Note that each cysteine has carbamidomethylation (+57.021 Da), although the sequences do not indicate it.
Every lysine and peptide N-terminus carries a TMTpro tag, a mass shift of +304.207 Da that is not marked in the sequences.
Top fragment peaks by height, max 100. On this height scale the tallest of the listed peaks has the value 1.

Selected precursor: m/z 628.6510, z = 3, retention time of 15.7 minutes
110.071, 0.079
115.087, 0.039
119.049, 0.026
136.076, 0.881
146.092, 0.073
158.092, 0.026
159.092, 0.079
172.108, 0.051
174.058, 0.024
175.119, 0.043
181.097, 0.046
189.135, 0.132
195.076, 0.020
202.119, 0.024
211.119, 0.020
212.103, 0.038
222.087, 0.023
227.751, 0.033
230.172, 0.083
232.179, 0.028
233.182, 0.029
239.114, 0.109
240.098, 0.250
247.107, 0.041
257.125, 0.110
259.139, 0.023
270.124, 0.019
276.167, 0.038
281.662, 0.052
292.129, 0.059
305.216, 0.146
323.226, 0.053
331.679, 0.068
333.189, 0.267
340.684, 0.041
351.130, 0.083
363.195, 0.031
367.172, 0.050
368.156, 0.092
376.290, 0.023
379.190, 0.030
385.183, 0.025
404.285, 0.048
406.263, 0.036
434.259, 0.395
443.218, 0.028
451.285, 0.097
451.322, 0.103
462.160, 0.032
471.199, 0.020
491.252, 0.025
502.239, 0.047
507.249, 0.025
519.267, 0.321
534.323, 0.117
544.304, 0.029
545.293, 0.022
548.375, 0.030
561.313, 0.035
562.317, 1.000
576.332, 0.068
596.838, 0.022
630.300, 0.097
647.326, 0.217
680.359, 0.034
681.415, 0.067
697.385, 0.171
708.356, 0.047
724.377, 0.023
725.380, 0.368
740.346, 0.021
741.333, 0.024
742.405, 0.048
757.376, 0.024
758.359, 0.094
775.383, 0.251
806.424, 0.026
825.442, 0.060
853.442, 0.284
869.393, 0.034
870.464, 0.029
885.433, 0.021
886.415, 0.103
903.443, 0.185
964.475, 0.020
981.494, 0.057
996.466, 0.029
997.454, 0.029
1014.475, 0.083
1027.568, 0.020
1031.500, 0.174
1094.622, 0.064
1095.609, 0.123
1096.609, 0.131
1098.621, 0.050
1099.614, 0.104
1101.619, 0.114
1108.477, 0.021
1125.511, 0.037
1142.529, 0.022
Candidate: EQYQQQQQWGSR(me)
Confidence: 90%
Next best: none close
Elemental formula: C75[13C]7H123N23[15N]2O26 | Precursor mass error: +3.5 ppm | Share of listed intensity explained: 67% | Backbone bonds with an ion: 11 of 11 | Source protein: Heterogeneous nuclear ribonucleoprotein D0 (HNRNPD, Q14103) | Residues: 261-272 | Taxon: Homo sapiens | Measured neutral mass: 1882.931 Da | Residues the ladder does not order: none
Assignments:
136.076: immonium Y
158.092: y3-H2O++
159.092: immonium W
172.108: y1-NH3+
189.135: y1+
257.125: int QQ
259.139: y2-NH3+
276.167: y2+
292.129: int QY
305.216: tag ion
333.189: y3+
379.190: y6-H2O++
385.183: int QQQ
406.263: a1+
434.259: b1+
443.218: y7-H2O++
502.239: y4-NH3+
507.249: y8-H2O++
519.267: y4+
534.323: a2+
544.304: b2-H2O+
545.293: b2-NH3+
562.317: b2+
630.300: y5-NH3+
647.326: y5+
697.385: a3+
708.356: b3-NH3+
725.380: b3+
757.376: y6-H2O+
758.359: y6-NH3+
775.383: y6+
825.442: a4+
853.442: b4+
885.433: y7-H2O+
886.415: y7-NH3+
903.443: y7+
964.475: b5-NH3+
981.494: b5+
1014.475: y8-NH3+
1031.500: y8+
1142.529: y9-NH3+

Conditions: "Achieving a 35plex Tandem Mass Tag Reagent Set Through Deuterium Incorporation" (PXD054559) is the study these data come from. This sample is of Homo sapiens origin. Sample details: material: cells. Protein cleavage by trypsin. The fragments were produced by HCD.